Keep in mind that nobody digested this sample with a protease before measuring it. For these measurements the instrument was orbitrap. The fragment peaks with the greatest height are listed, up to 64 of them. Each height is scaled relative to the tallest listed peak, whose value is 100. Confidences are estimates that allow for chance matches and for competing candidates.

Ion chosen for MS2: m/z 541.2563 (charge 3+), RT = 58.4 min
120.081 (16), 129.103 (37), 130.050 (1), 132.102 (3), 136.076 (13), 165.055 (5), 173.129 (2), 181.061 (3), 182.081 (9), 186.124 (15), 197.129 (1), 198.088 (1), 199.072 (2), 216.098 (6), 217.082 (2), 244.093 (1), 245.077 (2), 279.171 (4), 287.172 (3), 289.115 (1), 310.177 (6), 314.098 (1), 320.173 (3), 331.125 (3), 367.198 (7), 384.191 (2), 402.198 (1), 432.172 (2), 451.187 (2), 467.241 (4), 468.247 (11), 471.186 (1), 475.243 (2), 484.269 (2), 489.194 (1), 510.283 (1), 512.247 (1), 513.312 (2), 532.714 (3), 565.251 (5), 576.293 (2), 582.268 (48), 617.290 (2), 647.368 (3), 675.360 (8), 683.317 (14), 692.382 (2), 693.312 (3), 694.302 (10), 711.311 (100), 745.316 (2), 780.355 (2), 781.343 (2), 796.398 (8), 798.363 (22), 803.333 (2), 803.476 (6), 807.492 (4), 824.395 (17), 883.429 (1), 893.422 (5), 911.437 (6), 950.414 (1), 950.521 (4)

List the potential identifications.
RYFDEISQDTGKY
Estimated probability: 99%

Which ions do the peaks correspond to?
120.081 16 imm. F
129.103 37 none
130.050 1 none
132.102 3 none
136.076 13 imm. Y
165.055 5 none
173.129 2 none
181.061 3 none
182.081 9 y1+
186.124 15 int. GK
197.129 1 none
198.088 1 int. SQ-H2O
199.072 2 int. DT-H2O
216.098 6 int. SQ
217.082 2 int. DT
244.093 1 int. QD
245.077 2 int. DE
279.171 4 none
287.172 3 int. TGK
289.115 1 none
310.177 6 y2+
314.098 1 none
320.173 3 b2+
331.125 3 int. SQD
367.198 7 y3+
384.191 2 none
402.198 1 int. DTGK
432.172 2 int. SQDT
451.187 2 none
467.241 4 b3+
468.247 11 y4+
471.186 1 none
475.243 2 none
484.269 2 none
489.194 1 none
510.283 1 none
512.247 1 none
513.312 2 none
532.714 3 none
565.251 5 none
576.293 2 none
582.268 48 b4+
617.290 2 none
647.368 3 none
675.360 8 none
683.317 14 a5+
692.382 2 none
693.312 3 none
694.302 10 y6-NH3+
711.311 100 b5+
745.316 2 none
780.355 2 y7-H2O+
781.343 2 y7-NH3+
796.398 8 a6+
798.363 22 y7+
803.333 2 none
803.476 6 none
807.492 4 none
824.395 17 b6+
883.429 1 none
893.422 5 b7-H2O+
911.437 6 none
950.414 1 none
950.521 4 none

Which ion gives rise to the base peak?
The peak at m/z 711.311 is the ion b5+, which here means the first 5 residues (RYFDE), charge 1+.

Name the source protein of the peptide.
Eukaryotic peptide chain release factor subunit 1 (ETF1, P62495), residues 289 to 301.